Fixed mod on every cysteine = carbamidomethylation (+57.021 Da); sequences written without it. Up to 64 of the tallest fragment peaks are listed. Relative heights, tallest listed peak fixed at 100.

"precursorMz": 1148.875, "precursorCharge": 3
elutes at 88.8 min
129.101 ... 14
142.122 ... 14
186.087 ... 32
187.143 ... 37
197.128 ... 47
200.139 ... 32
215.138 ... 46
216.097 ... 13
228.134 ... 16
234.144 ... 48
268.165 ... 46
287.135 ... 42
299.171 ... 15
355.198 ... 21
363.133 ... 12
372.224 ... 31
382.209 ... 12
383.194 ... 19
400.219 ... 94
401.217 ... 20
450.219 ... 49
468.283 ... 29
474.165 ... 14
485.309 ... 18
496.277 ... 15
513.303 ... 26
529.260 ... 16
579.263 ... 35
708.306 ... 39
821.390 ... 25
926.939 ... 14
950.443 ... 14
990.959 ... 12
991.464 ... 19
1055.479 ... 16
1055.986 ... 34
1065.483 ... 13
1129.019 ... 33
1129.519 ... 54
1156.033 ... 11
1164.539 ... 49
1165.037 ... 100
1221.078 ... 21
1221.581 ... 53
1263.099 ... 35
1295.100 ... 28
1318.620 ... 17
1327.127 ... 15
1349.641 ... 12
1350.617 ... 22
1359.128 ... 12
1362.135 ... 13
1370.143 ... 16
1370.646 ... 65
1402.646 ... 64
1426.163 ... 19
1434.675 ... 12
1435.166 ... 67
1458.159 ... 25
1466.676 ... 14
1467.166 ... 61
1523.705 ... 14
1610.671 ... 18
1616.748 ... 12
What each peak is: 234.14: y2 +SK, 450.22: y4 +SE, 579.26: y5 +E, 708.31: y6 +E, 821.39: y7 +I, 990.96: y16²⁺, 1055.48: y17²⁺ +E, 1129.02: y18²⁺ +F, 1164.54: y19²⁺ +A, 1221.08: y20²⁺ +I, 1466.68: y24²⁺, 215.14: b2 +IT, 400.22: b4 +AN, 513.30: b5 +I, 129.10: y1-H2O, 1156.03: y19-NH3²⁺, 1458.16: y24-NH3²⁺, 197.13: b2-H2O, 268.17: b3-H2O, 382.21: b4-H2O, 383.19: b4-NH3, 496.28: b5-NH3, 187.14: a2, 372.22: a4, 485.31: a5, 186.09: internal AN, 200.14: internal NI-CO, 216.10: internal SQ, 228.13: internal NI, 287.14: internal TAN, 299.17: internal ANI, 363.13: internal SQM[+15.9949], 991.46: y16²⁺ isotope, 1055.99: y17²⁺ isotope, 1129.52: y18²⁺ isotope, 1165.04: y19²⁺ isotope, 1221.58: y20²⁺ isotope
Suggested sequence: ITANIESQM[+15.9949]IAFEEFNELNRQEIEESESK - confident, 99%
PTMs: oxidation on M9
Elemental formula: C146H230N38O56S
Monoisotopic mass: 3443.6039 Da
Matched intensity: 65%
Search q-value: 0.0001
Protein: Transmembrane protein (KIW84_076746, A0A9D4VZ21)
Measured neutral mass: 3443.603 Da
Residues the ladder does not order: I1-T2, A3-N4, E6-M9, E14-E22, S26-E27, S28-K29

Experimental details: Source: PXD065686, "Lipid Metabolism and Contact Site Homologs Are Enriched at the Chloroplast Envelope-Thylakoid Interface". The sample was taken from Lathyrus oleraceus. Sample conditions: material: chloroplast membrane fraction; extract: sucrose gradient membrane fraction, in-gel tryptic digest. Proteolysis: trypsin. Which instrument? Orbitrap Eclipse.